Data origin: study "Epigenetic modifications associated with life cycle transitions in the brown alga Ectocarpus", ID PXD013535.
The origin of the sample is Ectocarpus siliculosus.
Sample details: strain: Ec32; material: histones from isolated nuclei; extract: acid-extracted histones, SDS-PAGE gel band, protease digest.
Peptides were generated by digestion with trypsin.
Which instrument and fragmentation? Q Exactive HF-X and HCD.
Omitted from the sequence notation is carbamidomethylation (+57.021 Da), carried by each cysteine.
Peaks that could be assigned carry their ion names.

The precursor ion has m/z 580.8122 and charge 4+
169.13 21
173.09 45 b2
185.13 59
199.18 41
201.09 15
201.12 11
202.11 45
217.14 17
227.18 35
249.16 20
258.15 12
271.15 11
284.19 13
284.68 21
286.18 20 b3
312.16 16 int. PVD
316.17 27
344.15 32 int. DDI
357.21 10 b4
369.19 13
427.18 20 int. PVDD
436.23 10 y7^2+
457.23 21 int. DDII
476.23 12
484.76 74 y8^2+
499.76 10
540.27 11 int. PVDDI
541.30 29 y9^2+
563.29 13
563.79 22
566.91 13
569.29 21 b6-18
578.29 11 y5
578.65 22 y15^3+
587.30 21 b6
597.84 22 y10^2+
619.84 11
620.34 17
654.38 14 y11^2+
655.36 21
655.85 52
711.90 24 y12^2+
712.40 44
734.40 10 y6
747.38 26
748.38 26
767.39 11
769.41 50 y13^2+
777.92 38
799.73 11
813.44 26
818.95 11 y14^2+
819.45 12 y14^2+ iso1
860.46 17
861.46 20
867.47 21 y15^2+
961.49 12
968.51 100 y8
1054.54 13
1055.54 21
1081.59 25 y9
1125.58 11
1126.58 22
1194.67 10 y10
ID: TALAETPVDDIILPHRPNYGK [99%]
Modifications: none
Chemical formula: C104H166N28O32
Calculated monoisotopic mass: 2319.2223 Da
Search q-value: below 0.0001
Organism: Ectocarpus siliculosus
Measured neutral mass: 2319.220 Da
Residues the ladder does not order: T1-A2, E5-T6, P17-K21
Likely co-fragmented peptide: IAMLAIAGHLTQQNTR/3 at m/z 579.99, with b2 185.13, b3 316.17, y6 747.38, y7 860.46, y9 1054.54, y10 1125.58